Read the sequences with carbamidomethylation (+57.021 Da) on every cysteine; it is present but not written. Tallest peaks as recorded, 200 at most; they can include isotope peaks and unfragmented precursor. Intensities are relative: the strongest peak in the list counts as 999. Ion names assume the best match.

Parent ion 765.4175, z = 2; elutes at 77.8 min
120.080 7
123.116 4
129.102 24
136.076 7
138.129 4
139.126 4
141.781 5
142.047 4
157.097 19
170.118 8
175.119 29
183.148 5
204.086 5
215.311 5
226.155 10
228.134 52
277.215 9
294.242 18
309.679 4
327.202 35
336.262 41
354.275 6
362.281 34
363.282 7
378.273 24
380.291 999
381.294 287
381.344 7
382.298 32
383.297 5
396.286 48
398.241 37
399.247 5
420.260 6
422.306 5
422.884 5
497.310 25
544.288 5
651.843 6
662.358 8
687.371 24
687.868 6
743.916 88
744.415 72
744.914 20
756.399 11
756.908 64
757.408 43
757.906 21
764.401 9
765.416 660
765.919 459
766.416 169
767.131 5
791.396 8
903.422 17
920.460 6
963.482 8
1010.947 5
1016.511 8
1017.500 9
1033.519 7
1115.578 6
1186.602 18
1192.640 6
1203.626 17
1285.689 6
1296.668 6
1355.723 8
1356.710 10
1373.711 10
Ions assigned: 129.10 (a1); 157.10 (b1); 175.12 (y1); 228.13 (b2); 327.20 (b3); 398.24 (b4); 399.25 (b4 isotope); 497.31 (b5); 544.29 (y4-NH3); 651.84 (y11++); 662.36 (y5); 687.37 (y12++); 687.87 (y12++ isotope); 756.91 (precursor-NH3++); 757.41 (precursor-NH3++ isotope); 757.91 (precursor-NH3++ 2nd isotope); 765.42 (precursor++); 765.92 (precursor++ isotope); 766.42 (precursor++ 2nd isotope); 791.40 (y6); 903.42 (y7-NH3); 1016.51 (y8-NH3); 1033.52 (y8); 1115.58 (y9-NH3); 1186.60 (y10-NH3); 1203.63 (y10); 1285.69 (y11-NH3); 1355.72 (b12); 1356.71 (y12-NH3)
Sequences that fit:
  (carb)-IAVAVLEETTRER (0.99)
Modifications: carbamylation on the N-terminus
Chemical formula: C64H112N20O23
Calculated mass: 1528.8209 Da
Error: -0.3 ppm
Explained intensity: 49%
Bonds covered: 8 of 12

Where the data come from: Organism of origin: Homo sapiens. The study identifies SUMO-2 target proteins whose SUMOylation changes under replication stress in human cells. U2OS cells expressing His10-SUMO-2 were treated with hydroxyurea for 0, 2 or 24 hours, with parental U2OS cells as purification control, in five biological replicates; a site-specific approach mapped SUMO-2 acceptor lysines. Sample conditions: strain: U2OS; treatment: hydroxyurea; time: 24 h; extract: His10-SUMO-2 conjugate purification (denaturing). enzyme=trypsin. These are HCD spectra.